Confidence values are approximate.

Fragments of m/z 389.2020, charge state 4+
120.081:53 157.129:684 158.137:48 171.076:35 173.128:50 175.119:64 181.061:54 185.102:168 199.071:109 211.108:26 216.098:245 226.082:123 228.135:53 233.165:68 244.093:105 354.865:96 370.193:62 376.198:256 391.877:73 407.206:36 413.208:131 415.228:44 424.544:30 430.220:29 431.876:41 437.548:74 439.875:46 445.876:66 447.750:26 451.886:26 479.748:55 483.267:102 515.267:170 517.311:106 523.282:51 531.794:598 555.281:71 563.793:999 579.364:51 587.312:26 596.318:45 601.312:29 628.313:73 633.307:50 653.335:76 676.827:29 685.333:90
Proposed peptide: ALNEPAERHTM[+15.9949]IR
Conf.: 0.99
Modified residues: oxidation on M11
Mass error: +0.6 ppm
Intensity explained: 49%
Protein: Vitellogenin-A1 (LOC108714181, A0A1L8GLM1)
Location: 756-768
Observed mass: 1552.779 Da
Marked peaks: y9(2+) at 563.793; y9-CH4SO(2+) at 531.794; y9(3+) at 376.198; y8(2+) at 515.267; y8-CH4SO(2+) at 483.267; y11(2+) at 685.333; y11-CH4SO(2+) at 653.335; y10(2+) at 628.313; y9-NH3(2+) at 555.281; y1 at 175.119; y7(2+) at 479.748; y10-CH4SO(2+) at 596.318; y6(2+) at 415.228; y11-NH3(2+) at 676.827; y7-CH4SO(2+) at 447.750

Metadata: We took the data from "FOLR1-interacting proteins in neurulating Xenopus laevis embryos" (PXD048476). Sample: Xenopus laevis. Stage 16 embryo lysates; FOLR1 immunoprecipitation with cross-linked protein G beads; short SDS-PAGE run; in-gel trypsin digestion; nanoLC C18 separation on Q Exactive Plus; top 15 HCD data-dependent acquisition; X! Tandem search. Digestion enzyme: trypsin.